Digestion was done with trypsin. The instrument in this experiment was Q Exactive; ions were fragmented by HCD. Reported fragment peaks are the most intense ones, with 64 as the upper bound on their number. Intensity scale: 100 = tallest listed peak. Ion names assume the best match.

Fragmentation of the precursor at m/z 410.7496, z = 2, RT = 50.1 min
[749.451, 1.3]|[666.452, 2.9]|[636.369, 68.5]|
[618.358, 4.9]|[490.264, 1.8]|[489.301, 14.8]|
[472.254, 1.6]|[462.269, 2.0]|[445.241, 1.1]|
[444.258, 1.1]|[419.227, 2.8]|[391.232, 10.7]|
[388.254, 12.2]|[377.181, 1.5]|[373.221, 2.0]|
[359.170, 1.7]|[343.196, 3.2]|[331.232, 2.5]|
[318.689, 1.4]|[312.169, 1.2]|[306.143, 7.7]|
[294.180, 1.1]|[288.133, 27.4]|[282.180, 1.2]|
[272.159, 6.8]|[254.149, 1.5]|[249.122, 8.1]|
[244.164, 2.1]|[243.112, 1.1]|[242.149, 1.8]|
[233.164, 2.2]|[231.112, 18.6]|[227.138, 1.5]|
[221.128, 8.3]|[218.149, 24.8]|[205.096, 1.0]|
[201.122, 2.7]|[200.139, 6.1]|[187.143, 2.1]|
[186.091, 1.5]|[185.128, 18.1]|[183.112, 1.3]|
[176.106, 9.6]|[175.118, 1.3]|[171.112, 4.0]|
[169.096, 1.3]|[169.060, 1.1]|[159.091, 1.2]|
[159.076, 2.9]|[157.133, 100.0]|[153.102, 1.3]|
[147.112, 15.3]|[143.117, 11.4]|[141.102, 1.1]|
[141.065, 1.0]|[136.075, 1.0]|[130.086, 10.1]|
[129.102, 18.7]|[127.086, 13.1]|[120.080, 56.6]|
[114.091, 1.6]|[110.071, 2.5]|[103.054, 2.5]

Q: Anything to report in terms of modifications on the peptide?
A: The answer is no.

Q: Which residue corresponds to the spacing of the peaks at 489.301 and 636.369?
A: A gap of 147.068 fits phenylalanine (F), residue mass 147.068.

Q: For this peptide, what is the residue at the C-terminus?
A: Lysine [K].

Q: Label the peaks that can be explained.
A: 147.11 is y1 +K | 218.15 is y2 +A | 331.23 is y3 +I | 388.25 is y4 +G | 489.30 is y5 +T | 636.37 is y6 +F | 318.69 is y6^2 | 749.45 is y7 +I | 185.13 is b2 +AI | 490.26 is b5 +FTG | 129.10 is y1-18 | 130.09 is y1-17 | 200.14 is y2-18 | 201.12 is y2-17 | 618.36 is y6-18 | 472.25 is b5-18 | 157.13 is a2 | 462.27 is a5 | 141.07 is int(TG-18) | 143.12 is int(GI-28) | 159.08 is int(TG) | 171.11 is int(GI) | 221.13 is int(FT-28) | 231.11 is int(FT-18) | 242.15 is int(GIA) | 249.12 is int(FT) | 254.15 is int(TGI-18) | 272.16 is int(TGI) | 288.13 is int(FTG-18) | 306.14 is int(FTG) | 343.20 is int(TGIA) | 419.23 is int(IFTG) | 120.08 is immonium F

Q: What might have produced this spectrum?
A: AIFTGIAK - very high

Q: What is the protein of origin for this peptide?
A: Endochitinase (P29030), residues 112 to 119; number of other genes with the same peptide: 4.

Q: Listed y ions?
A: y1, y2, y3, y4, y5, y6 and y7.

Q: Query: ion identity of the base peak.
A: Identity of m/z 157.133: a2 - the first 2 residues (AI), charge 1+, minus CO.

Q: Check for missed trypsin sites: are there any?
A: None.